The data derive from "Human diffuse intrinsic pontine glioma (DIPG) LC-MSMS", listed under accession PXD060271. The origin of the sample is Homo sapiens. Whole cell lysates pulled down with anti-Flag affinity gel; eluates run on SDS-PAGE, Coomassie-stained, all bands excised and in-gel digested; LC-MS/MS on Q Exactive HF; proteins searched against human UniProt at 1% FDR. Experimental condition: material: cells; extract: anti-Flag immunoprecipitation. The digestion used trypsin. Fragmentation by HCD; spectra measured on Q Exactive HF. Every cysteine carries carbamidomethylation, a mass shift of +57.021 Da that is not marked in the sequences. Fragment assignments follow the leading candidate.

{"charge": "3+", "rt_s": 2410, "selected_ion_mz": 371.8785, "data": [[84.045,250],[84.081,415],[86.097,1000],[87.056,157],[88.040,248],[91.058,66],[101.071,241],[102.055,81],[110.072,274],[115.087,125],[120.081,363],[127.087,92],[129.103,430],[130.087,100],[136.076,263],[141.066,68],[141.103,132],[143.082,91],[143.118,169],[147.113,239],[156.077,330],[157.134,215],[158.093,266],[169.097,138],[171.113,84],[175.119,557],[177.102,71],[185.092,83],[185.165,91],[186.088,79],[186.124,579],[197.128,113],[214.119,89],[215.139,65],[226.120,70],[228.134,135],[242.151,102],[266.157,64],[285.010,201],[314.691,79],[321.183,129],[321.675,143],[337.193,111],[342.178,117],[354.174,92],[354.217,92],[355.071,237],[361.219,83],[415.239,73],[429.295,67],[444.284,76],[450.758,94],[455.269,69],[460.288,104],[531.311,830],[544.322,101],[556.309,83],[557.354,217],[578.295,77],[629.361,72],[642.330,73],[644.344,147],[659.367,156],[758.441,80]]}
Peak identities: 84.045 = Imm-Q-17, 84.081 = Imm-K-17, 87.056 = a1, 101.071 = Imm-Q, 158.093 = y1-17, 175.119 = y1, 186.124 = a2, 214.119 = b2, 242.151 = int. VAA, 266.157 = y4^2+, 321.675 = y5-17^2+, 415.239 = y7^2+, 450.758 = y8^2+, 531.311 = y4, 659.367 = y5, 758.441 = y6
Ranked matches:
1) NVAAVQPMKR | firm, 99%
Modified residues: none; Chemical formula: C47H84N16O13S; Share of listed intensity explained: 36%; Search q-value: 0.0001; Protein match: Ribosome quality control complex subunit NEMF (NEMF, O60524); Residues: 861-870